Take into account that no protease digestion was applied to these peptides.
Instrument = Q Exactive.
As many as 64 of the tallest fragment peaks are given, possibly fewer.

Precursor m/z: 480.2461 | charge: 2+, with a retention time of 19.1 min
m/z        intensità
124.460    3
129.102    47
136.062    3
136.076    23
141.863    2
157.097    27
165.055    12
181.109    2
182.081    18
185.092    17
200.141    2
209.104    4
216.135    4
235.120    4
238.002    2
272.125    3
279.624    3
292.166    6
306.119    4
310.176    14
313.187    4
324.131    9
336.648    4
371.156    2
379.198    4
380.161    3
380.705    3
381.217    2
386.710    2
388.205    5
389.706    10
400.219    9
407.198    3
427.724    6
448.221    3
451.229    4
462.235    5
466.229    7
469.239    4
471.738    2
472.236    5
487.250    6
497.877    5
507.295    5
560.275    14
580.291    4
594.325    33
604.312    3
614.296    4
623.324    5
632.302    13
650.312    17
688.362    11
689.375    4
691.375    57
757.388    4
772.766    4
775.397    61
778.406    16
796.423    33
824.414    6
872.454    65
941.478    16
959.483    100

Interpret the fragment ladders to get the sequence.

Precursor: m/z 480.2461; charge: 2+; neutral mass: 958.478 Da.

y series, C-terminal residue first, counted from water plus a proton (19.018):
y1 182.081: +163.063 = Y
y2 310.176: +128.095 = K
y4 560.275: +250.099 = a gap (could be S + Y, in either order)
y5 688.362: +128.087 = K
y6 775.397: +87.035 = S
y7 872.454: +97.057 = P
Interval from the last y ion to the full peptide (MH+): 87.03 = S

b ladder as read from the N-terminus, with a proton (1.007) as the base:
b2 185.092: +184.085 = a gap (could be P + S, in either order)
b3 272.125: +87.033 = S
b4 400.219: +128.094 = K
b5 487.250: +87.031 = S
b6 650.312: +163.062 = Y
b7 778.406: +128.094 = K
Last b -> MH+ - H2O (whole peptide): 163.07 = Y

Peptide matched to the spectrum: SPSKSYKY, computed mass 958.476 Da.

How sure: 99%
Identified fragments: {"y1 +Y": 182.081, "y2 +K": 310.176, "y4 +SY": 560.275, "y5 +K": 688.362, "y6 +S": 775.397, "y6^2+": 388.205, "y7 +P": 872.454, "b2 +SP": 185.092, "b3 +S": 272.125, "b4 +K": 400.219, "b5 +S": 487.250, "b6 +Y": 650.312, "b7 +K": 778.406, "b7^2+": 389.706, "y2-H2O": 292.166, "y6-H2O": 757.388, "y6-H2O^2+": 379.198, "y7-H2O^2+": 427.724, "b5-H2O": 469.239, "b5-H2O^2+": 235.120, "b6-H2O": 632.302, "b7-H2O^2+": 380.705, "a2": 157.097, "precursor-NH3^2+": 471.738, "precursor": 959.483, "SK internal": 216.135, "PSK internal": 313.187, "SKSY internal": 466.229, "KSYK internal": 507.295, "PSKSYK internal": 691.375, "Y immonium": 136.076}